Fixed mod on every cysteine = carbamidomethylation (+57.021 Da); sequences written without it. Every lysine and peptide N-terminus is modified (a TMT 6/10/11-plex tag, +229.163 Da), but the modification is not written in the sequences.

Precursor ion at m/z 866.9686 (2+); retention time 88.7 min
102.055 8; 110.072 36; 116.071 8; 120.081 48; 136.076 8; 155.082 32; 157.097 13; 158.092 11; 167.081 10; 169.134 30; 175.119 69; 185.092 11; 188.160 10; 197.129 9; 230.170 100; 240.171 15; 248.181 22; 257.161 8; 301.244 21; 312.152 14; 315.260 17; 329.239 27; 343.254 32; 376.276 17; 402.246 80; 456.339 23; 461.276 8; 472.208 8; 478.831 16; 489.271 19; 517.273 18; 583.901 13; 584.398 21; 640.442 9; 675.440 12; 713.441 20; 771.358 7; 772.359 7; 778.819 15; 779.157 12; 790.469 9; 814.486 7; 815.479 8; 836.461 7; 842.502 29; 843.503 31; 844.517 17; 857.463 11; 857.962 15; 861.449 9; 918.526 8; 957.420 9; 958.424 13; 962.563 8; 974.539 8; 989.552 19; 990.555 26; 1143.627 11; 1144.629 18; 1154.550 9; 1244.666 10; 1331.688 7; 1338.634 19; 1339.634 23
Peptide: VCPFAGILEN(+0.98)GAVR
Reliability: very strong
Molecular formula: C74[13C]4H126N19[15N]O22S | Monoisotopic mass: 1731.9181 Da | Error: +2.6 ppm | Intensity explained: 39% | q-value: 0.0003 | Measured neutral mass: 1731.923 Da
Labelled peaks:
E immonium	102.055
F immonium	120.081
y_1-NH3+	158.092
y_1+	175.119
whole tag	230.170
y_2-NH3+	257.161
a_1+	301.244
b_1+	329.239
y_4+	402.246
a_2+	461.276
b_2+	489.271
y_5+	517.273
parent-H2O++	857.962
b_6+	861.449
b_7+	974.539
y_12+	1244.666
b_10+	1331.688

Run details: Sample from Felis catus. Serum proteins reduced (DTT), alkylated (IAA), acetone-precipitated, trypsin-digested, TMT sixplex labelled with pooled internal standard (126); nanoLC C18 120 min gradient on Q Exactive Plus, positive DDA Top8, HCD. Recorded for this sample: material: serum. Digestion of the proteins employed trypsin.